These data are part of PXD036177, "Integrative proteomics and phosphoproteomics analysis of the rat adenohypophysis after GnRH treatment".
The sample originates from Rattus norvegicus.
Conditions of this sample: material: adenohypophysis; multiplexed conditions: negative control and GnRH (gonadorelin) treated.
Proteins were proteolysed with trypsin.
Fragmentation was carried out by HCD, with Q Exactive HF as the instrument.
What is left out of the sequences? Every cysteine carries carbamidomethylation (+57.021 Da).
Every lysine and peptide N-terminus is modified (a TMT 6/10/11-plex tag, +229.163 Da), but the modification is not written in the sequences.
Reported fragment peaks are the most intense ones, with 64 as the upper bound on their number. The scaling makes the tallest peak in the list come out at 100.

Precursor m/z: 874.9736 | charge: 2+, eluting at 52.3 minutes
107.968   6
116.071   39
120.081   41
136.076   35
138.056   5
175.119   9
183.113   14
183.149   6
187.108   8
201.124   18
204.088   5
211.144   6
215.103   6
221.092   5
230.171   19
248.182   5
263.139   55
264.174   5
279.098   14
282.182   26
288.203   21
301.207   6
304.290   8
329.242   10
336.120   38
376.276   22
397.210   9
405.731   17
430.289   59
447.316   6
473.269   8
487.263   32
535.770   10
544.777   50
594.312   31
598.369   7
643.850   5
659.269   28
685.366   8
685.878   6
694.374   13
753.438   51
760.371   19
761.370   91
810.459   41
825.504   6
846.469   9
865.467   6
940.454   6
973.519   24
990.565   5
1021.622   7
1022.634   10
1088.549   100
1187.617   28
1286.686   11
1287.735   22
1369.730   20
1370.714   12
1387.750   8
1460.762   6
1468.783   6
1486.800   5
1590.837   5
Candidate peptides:
1. VTPPEGYDVVTVFP	confident
Calculated monoisotopic mass: 1747.9235 Da
Precursor error: +5.2 ppm
Intensity explained: 56%
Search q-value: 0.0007
Organism: Rattus norvegicus
Neutral mass: 1747.933 Da
Specificity: one end was not made by the enzyme
Stretches of unproven order: P3-E5
Interpreted peaks: {"y1": 116.071, "imm F": 120.081, "imm Y": 136.076, "int VT-H2O": 183.113, "int DV-CO": 187.108, "int VT": 201.124, "int DV": 215.103, "int GY": 221.092, "cleaved tag": 230.171, "y2": 263.139, "int YD": 279.098, "b1": 329.242, "int GYD": 336.120, "b2": 430.289, "int PPEGYD": 659.269, "b5": 753.438, "b6": 810.459, "b7": 973.519, "b8": 1088.549, "b9": 1187.617, "b10": 1286.686, "b11-H2O": 1369.730, "b11": 1387.750, "b12-H2O": 1468.783, "b12": 1486.800}